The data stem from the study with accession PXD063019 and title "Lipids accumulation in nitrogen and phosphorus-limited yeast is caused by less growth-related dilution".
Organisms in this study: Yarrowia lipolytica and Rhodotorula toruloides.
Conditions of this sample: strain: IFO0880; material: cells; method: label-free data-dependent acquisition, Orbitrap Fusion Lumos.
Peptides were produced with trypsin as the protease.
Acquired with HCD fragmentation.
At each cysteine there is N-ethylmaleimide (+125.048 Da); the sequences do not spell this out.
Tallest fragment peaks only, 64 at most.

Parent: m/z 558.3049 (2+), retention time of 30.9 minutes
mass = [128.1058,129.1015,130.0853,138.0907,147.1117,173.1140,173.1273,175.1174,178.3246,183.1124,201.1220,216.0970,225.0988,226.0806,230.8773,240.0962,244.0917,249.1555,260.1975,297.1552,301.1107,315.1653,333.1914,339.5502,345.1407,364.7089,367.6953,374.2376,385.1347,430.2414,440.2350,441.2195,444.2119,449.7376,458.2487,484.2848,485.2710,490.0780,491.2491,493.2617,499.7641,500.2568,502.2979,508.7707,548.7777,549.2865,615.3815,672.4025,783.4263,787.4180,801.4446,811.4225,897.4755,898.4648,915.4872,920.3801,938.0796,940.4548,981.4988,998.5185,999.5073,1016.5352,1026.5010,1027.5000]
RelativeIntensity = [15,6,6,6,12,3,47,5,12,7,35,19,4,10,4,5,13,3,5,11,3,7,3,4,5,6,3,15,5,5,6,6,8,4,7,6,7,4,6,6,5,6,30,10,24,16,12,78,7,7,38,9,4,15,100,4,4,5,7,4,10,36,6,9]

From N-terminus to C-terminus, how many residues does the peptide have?
10 amino acid residues.

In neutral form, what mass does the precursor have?
The calculation (m/z − 1.00728) × 2 returns 1114.595 Da.

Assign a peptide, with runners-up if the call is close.
- VTNEGIQNLK (secure, 99%)

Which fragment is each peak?
- 129.1015: y1-H2O
- 130.0853: y1-NH3
- 147.1117: y1
- 173.1273: a2
- 183.1124: b2-H2O
- 201.1220: b2
- 216.0970: int TN
- 226.0806: int NE-H2O
- 244.0917: int NE
- 260.1975: y2
- 297.1552: b3-H2O
- 315.1653: b3
- 345.1407: int TNE
- 374.2376: y3
- 444.2119: b4
- 449.7376: y8-NH3++
- 458.2487: y8++
- 484.2848: y4-H2O
- 485.2710: y4-NH3
- 499.7641: y9-H2O++
- 500.2568: y9-NH3++
- 502.2979: y4
- 508.7707: y9++
- 615.3815: y5
- 672.4025: y6
- 801.4446: y7
- 897.4755: y8-H2O
- 898.4648: y8-NH3
- 915.4872: y8
- 998.5185: y9-H2O
- 999.5073: y9-NH3
- 1016.5352: y9

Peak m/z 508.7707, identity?
Assignment for m/z 508.7707: y9++, i.e. the last 9 residues (TNEGIQNLK), charge 2+.

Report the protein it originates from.
BY PROTMAP: gi|472583522|gb|EMS21155.1| TGF beta receptor associated protein [Rhodosporidium toruloides NP11] gi|647396884|emb|CDR39543.1| RHTO0S04e06238g1_1 [Rhodosporidium toruloides] (FGENESH: predicted gene_1.260, A0A0K3C490, Rhodotorula toruloides), residues 246 to 255; number of other genes with the same peptide: 1.

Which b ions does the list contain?
b2, b3 and b4.